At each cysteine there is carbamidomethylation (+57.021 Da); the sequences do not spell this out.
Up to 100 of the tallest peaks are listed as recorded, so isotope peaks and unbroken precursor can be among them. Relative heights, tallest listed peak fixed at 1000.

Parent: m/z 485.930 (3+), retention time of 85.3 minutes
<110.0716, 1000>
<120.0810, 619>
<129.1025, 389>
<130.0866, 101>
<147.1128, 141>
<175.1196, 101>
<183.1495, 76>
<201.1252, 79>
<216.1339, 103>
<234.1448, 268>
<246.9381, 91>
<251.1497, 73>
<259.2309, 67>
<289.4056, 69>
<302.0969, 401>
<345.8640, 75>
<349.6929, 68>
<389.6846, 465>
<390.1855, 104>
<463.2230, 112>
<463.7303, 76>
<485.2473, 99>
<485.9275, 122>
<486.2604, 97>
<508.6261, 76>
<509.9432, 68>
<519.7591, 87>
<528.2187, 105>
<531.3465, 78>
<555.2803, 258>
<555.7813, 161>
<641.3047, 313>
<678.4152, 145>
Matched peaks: y1 +K = 147.1128, y2 +S = 234.1448, y5 +LAL = 531.3465, y6 +F = 678.4152, b4 = 528.2187, b5 +L = 641.3047, b6(2+) +H = 389.6846, b7(2+) +F = 463.2230, b8(2+) +L = 519.7591, b9(2+) +A = 555.2803, y1-18 = 129.1025, y1-17 = 130.0866, y2-18 = 216.1339, y4-17(2+) = 201.1252, precursor(3+) = 485.9275, internal LH = 251.1497, imm(H) = 110.0716, imm(F) = 120.0810, b6(2+) M+1 = 390.1855, precursor(3+) M+1 = 486.2604, b9(2+) M+1 = 555.7813
First choice: HENFLHFLALSK
Reliability: confident
Modifications: none
Molecular formula: C69H102N18O17
Theoretical neutral mass: 1454.7670 Da
Bond coverage: 8 of 11
Observed mass: 1454.768 Da
Order not fixed by the main ion series: H1-F4

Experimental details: The material is from Arabidopsis thaliana. Experimental condition: strain: Columbia-0; genotype: wild type. Enzyme used for proteolysis: trypsin. Instrument used: Q Exactive HF. Fragmentation used: HCD.